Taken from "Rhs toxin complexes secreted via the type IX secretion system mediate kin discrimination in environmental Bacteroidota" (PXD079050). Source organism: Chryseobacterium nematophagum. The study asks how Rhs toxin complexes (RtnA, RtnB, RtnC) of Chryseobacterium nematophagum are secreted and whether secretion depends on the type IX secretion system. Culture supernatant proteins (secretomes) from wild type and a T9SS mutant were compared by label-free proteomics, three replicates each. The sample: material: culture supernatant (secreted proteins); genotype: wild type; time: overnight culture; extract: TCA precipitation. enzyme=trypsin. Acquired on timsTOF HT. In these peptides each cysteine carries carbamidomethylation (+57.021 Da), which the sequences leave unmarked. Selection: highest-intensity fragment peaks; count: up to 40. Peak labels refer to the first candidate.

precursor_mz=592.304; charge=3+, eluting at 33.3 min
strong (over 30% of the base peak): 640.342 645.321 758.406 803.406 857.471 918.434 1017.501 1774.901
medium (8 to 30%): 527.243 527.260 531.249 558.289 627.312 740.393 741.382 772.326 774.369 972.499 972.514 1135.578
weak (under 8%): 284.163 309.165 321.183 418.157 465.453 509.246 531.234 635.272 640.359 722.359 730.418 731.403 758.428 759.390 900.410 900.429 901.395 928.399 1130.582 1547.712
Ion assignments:
527.26	y4
640.34	y5 +I
803.41	y6 +Y
918.43	y7 +D
1017.50	y8 +V
1130.58	y9 +L
774.37	y13^2+
558.29	b5
645.32	b6 +S
758.41	b7 +L
857.47	b8 +V
972.50	b9 +D
1135.58	b10 +Y
509.25	y4-H2O
900.43	y7-H2O
901.40	y7-NH3
627.31	b6-H2O
740.39	b7-H2O
741.38	b7-NH3
1774.90	precursor
418.16	int SQDS
Possible peptides:
#1 KVSQDSLVDYINEHK (prob. 99%)
Modified residues: none
Taxon: Chryseobacterium nematophagum